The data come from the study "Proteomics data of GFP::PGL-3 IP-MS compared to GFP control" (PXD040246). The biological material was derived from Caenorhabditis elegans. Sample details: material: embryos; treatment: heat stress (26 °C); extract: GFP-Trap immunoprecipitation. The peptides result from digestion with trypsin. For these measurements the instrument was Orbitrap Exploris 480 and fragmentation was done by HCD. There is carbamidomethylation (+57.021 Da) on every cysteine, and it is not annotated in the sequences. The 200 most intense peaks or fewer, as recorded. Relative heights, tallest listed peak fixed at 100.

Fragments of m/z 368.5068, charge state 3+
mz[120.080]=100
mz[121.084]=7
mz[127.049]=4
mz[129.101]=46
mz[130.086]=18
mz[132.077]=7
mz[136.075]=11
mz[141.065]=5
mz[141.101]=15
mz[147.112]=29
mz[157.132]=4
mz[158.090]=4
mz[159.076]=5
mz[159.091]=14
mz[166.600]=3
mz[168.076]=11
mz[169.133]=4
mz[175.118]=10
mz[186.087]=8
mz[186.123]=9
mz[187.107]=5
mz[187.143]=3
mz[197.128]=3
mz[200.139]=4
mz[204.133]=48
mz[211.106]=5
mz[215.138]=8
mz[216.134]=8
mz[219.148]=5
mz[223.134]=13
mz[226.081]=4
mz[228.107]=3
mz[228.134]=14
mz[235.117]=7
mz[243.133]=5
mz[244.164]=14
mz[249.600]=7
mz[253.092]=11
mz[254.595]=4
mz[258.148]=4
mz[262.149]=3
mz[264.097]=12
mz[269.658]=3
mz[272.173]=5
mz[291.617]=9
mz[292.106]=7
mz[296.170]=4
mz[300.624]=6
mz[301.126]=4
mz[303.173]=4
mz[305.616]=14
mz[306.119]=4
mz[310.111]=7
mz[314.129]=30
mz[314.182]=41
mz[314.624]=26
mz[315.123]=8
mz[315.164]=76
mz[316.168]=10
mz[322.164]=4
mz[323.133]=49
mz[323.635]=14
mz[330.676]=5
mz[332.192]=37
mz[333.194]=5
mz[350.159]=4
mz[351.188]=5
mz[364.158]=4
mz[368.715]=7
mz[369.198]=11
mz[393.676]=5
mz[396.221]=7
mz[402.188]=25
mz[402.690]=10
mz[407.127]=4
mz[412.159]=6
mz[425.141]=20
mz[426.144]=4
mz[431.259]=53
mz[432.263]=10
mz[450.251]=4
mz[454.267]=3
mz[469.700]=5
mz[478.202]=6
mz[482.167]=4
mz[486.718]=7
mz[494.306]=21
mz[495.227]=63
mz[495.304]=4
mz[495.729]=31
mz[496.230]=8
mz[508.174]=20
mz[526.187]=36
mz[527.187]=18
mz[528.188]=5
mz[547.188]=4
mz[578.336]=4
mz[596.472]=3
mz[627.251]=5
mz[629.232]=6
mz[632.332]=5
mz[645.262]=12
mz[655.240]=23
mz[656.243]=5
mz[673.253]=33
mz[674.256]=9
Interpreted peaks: 147.112 y1 | 204.133 y2 | 332.192 y3 | 166.600 y3^2 | 431.259 y4 | 216.134 y4^2 | 310.111 b3 | 425.141 b4 | 526.187 b5 | 673.253 b6 | 129.101 y1-H2O | 130.086 y1-NH3 | 186.123 y2-H2O | 187.107 y2-NH3 | 314.182 y3-H2O | 315.164 y3-NH3 | 292.106 b3-H2O | 407.127 b4-H2O | 508.174 b5-H2O | 254.595 b5-H2O^2 | 655.240 b6-H2O | 645.262 a6 | 186.087 internal-QG | 200.139 internal-VQ-CO | 228.134 internal-VQ | 253.092 internal-DH | 120.080 imm F | 121.084 imm F+i | 316.168 y3-NH3+i | 333.194 y3+i | 426.144 b4+i | 432.263 y4+i | 527.187 b5+i | 528.188 b5+2i | 656.243 b6-H2O+i | 674.256 b6+i
Interpretation: GDHDTFVQGK, probability 0.90
PTMs: none | Monoisotopic mass: 1102.5043 Da | Error: -5.2 ppm | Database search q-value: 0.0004 | Taxon: Caenorhabditis elegans | Precursor neutral mass: 1102.499 Da